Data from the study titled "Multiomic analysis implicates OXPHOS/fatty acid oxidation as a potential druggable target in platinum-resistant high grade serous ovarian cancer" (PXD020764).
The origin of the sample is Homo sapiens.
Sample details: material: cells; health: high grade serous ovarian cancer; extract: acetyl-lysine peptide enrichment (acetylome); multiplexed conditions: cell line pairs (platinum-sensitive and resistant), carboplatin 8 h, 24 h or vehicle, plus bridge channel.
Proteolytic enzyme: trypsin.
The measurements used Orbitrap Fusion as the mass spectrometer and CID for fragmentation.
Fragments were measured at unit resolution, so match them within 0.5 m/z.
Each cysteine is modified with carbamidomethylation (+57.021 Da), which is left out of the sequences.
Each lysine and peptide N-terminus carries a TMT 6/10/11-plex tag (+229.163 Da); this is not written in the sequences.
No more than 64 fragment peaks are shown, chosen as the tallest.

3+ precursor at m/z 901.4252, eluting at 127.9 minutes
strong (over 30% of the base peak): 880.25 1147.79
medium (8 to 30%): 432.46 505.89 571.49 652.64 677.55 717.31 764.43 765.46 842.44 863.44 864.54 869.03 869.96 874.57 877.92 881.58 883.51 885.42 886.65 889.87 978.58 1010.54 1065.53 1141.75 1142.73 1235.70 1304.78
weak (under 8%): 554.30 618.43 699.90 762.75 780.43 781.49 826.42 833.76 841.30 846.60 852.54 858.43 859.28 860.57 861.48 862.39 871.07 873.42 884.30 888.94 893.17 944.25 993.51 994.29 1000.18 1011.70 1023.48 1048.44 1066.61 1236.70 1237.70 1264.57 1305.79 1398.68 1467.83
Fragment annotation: y4 (554.30), y5 +Y (717.31), y7 +NF (978.58), y8 +S (1065.53), y10 +GL (1235.70), y10++ (618.43), y11 +Y (1398.68), y11++ (699.90), y12++ +Y (781.49), b5 (764.43), b6 +V (863.44), b7 +F (1010.54), b7++ (505.89), b8 +M (1141.75), b8++ (571.49), b9 +Y (1304.78), b10 +Y (1467.83), b19++ (1264.57), y8-NH3 (1048.44), b7 13C (1011.70), y8 13C (1066.61), b8 13C (1142.73), y10 13C (1236.70), b9 13C (1305.79)
Match: SFEGNVFMYYGLSNFYQNHR
Confidence: high, 99%
Calculated mass: 2701.2586 Da | Mass error: -1.8 ppm | Bonds covered: 11 of 19 | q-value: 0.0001 | Protein: Cell cycle control protein 50A (TMEM30A, Q9NV96) | Protein positions: 113-132 | Organism: Homo sapiens | Observed mass: 2701.254 Da | Order not fixed by the main ion series: S1-N5, G11-L12, N14-F15, Q17-H19